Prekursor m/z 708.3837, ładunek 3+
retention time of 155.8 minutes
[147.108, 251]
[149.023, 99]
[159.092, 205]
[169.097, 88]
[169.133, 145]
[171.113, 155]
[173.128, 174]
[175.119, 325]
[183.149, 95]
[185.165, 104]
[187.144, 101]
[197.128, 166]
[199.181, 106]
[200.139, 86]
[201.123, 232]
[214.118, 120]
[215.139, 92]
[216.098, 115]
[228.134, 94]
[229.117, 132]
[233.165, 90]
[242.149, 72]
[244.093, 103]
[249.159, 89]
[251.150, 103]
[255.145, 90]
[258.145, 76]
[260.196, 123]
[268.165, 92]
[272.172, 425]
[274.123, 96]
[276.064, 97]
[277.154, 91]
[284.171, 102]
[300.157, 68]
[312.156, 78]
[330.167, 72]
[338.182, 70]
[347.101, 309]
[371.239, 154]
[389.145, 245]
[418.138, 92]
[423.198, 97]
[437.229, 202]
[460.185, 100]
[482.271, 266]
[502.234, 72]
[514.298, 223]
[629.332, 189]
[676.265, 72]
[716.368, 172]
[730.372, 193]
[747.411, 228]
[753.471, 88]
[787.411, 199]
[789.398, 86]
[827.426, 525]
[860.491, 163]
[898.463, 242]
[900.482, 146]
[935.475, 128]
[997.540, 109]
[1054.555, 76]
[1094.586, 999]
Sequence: IWHPNISSATGVIC[Carbamidomethyl]LDVLK
Match probability: 90%
Mods: carbamidomethylation on C14; Calculated mass: 2122.1245 Da; Explained intensity: 16%; Cleavages seen: 5 of 18; From protein: E2 ubiquitin-conjugating enzyme (A0A3Q0KIF4); Position in protein: 111-129; Organism: Schistosoma mansoni; Precursor neutral mass: 2122.129 Da; Order not shown by the fragments: I1-H3, P4-S8, A9-V12, C14-V17, L18-K19
Fragment matches:
159.092	imm(W)
260.196	y2
272.172	a2
437.229	b3
730.372	y6-NH3
747.411	y6
860.491	y7
935.475	b8
Likely also present: AVENYIC[Carbamidomethyl]QEILASFPTHK/3 at m/z 707.35, with b2 171.113, y2 284.171, b3 300.157, y4 482.271, y6 716.368, y7 787.411

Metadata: Origin (species): Schistosoma mansoni. Sample conditions: material: male head; time: adult, 45 days after mouse infection; sex: male. Digestion was done with trypsin.